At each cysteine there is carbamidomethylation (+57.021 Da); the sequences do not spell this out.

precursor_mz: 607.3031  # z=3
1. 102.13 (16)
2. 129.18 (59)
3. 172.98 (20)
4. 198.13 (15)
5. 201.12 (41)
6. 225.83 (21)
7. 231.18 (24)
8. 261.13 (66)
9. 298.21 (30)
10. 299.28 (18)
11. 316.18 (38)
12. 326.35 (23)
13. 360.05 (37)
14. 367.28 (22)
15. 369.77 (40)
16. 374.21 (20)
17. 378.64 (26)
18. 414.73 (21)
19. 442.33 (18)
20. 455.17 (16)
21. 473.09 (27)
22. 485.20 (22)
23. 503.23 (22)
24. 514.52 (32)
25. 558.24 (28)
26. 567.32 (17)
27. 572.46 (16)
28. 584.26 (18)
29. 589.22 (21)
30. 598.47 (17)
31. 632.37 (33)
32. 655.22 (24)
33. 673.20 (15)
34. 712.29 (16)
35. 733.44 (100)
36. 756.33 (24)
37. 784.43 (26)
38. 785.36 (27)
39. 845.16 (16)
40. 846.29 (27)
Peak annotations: 261.13 y(2), 374.21 y(3), 503.23 y(4), 632.37 y(5), 733.44 y(6), 367.28 y(6)²⁺, 201.12 b(2), 129.18 y(1)-H2O, 655.22 b(6)-H2O, 756.33 b(7)-H2O
ID: AEKENTTAELTEEINK
Certainty: 0.99
PTMs: none
Theoretical neutral mass: 1818.8847 Da
Mass error: +1.5 ppm
Share of listed intensity explained: 37%
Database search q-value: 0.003
Measured neutral mass: 1818.887 Da

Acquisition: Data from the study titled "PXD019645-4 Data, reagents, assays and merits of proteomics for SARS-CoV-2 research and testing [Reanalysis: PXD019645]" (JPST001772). Digestion was done with trypsin. Tandem mass spectra were obtained on Orbitrap Fusion Lumos. Expect fragment mass errors of up to 0.5 m/z.